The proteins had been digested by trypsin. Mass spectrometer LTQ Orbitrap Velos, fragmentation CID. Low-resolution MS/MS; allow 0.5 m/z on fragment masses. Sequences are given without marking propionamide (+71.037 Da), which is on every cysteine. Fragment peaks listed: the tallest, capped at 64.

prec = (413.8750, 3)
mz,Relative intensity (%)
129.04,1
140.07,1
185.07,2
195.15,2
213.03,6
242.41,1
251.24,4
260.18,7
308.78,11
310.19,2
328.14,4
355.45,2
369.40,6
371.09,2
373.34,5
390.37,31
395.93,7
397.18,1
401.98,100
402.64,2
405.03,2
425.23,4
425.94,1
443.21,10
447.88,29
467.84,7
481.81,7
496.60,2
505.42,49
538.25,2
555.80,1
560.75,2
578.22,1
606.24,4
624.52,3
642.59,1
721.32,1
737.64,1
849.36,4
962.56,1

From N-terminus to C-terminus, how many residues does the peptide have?
10 residues long.

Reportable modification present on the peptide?
No reportable modification.

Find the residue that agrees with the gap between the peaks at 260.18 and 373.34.
The distance between the peaks is 113.16, which fits the residue mass of leucine or isoleucine (L/I), 113.08.

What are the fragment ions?
260.18 = y2+; 373.34 = y3+; 251.24 = y4++; 308.78 = y5++; 390.37 = y6++; 447.88 = y7++; 505.42 = y8++; 213.03 = b2-H2O+; 328.14 = b3-H2O+; 443.21 = b4-H2O+; 606.24 = b5-H2O+; 849.36 = b7-H2O+; 425.23 = b7-H2O++; 481.81 = b8-H2O++

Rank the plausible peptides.
ETDDYDKIIK
Match confidence: 99%